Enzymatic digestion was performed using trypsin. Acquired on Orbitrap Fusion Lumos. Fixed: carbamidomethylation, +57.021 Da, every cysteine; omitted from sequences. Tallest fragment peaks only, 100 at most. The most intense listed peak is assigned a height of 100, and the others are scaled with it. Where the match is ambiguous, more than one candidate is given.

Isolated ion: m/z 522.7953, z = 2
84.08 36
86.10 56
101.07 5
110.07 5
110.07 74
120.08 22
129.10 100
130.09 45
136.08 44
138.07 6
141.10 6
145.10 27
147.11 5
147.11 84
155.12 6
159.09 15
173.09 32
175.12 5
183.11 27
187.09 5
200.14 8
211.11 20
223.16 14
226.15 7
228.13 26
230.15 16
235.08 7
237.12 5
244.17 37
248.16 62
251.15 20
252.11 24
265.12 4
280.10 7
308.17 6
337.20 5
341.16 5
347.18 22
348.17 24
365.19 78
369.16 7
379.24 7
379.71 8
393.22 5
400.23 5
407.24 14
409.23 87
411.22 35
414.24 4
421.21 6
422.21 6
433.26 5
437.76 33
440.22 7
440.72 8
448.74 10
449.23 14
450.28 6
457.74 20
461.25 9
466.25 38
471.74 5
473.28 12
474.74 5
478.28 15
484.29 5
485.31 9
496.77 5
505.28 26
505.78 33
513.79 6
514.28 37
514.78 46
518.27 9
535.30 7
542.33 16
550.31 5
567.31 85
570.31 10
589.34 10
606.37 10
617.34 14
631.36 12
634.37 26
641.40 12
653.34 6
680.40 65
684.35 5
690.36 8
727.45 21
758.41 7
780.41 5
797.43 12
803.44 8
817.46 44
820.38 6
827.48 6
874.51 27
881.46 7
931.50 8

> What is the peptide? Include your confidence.
LNHLGVYTK (99%)

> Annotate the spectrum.
* 84.08 = imm(K-17)
* 86.10 = imm(L/I)
* 110.07 = imm(H)
* 129.10 = y1-18
* 130.09 = y1-17
* 136.08 = imm(Y)
* 147.11 = y1
* 200.14 = a2
* 211.11 = b2-17
* 223.16 = int HL-28
* 228.13 = b2
* 230.15 = y2-18
* 237.12 = int YT-28
* 248.16 = y2
* 251.15 = int HL
* 252.11 = int NH
* 265.12 = int YT
* 308.17 = int HLG
* 337.20 = a3
* 347.18 = b3-18
* 348.17 = b3-17
* 365.19 = b3
* 393.22 = y3-18
* 400.23 = y7-18^2+
* 407.24 = int HLGV
* 409.23 = y7^2+
* 411.22 = y3
* 421.21 = int GVYT
* 450.28 = a4
* 457.74 = y8-17^2+
* 461.25 = b4-17
* 466.25 = y8^2+
* 478.28 = b4
* 513.79 = precursor-18^2+
* 514.28 = precursor-17^2+
* 514.78 = precursor-17^2+ M+1
* 518.27 = b5-17
* 535.30 = b5
* 567.31 = y5
* 606.37 = a6
* 617.34 = b6-17
* 634.37 = b6
* 680.40 = y6
* 780.41 = b7-17
* 797.43 = b7
* 817.46 = y7
* 931.50 = y8